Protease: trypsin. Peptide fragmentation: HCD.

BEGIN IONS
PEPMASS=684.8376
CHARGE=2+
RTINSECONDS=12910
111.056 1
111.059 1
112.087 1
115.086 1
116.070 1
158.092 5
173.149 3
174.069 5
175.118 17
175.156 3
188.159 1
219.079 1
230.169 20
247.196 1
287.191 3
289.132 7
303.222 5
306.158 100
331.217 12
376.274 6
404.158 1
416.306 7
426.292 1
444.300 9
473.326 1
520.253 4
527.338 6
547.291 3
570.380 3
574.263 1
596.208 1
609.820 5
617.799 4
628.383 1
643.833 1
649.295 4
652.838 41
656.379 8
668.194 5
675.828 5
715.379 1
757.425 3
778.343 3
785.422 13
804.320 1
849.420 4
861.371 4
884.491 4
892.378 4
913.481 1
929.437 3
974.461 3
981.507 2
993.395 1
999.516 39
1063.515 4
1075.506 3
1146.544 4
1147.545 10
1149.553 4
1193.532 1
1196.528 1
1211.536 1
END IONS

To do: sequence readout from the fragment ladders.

The uncharged mass of the precursor at m/z 684.8376 (2+) is 1367.661 Da.

y-ion ladder, read starting at the C-terminus, from H2O plus a proton (19.018):
y1 175.118: +156.100 = R
y2 306.158: +131.040 = M
y4 520.253: +214.095 = a gap that could be D + V
y5 649.295: +129.042 = E
y6 778.343: +129.048 = E
Intact peptide (MH+) less the final y ion: 590.32 = residues left unassigned

b ladder, read from the N-terminal end, beginning with a proton (1.007):
b1 331.217: +330.210 = T with the terminal +229.16
b2 444.300: +113.083 = L/I
b 849.420: +405.120 = residues left unassigned
b 1063.515: +214.095 = a gap that could be D + V
The gap from the last b ion to the whole peptide (MH+, less water) is 287.14, which corresponds to a gap that could be M + R, or T + W

The complement of y 778.343 lies 147.03 from b 444.300: M(+15.99)

From these steps alone: [TMT6plex]-TLM[Oxidation]EE[214.095 Da]MR. Mass does not tell L from I, so L stands for either.

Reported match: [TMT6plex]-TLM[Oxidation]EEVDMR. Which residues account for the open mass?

214.095: VD, 214.095 by calculation
The whole peptide comes to 1367.663 Da, against 1367.661 measured.

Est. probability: 0.99
Assignments:
y2+	306.158
precursor-CH4SO++	652.838
b7-CH4SO+	999.516
tag ion	230.169
y1+	175.118
b5-CH4SO+	785.422
b1+	331.217
b2+	444.300
b4-CH4SO+	656.379
y2-NH3+	289.132
a2+	416.306
b3-CH4SO+	527.338
y1-NH3+	158.092
precursor-H2O++	675.828
a1+	303.222
y5+	649.295
b7+	1063.515
y7-CH4SO+	861.371
b5+	849.420
b6-CH4SO+	884.491
y4+	520.253
y6+	778.343
y8-CH4SO+	974.461
immonium R-NH3	112.087
y3-NH3+	404.158
b2-H2O+	426.292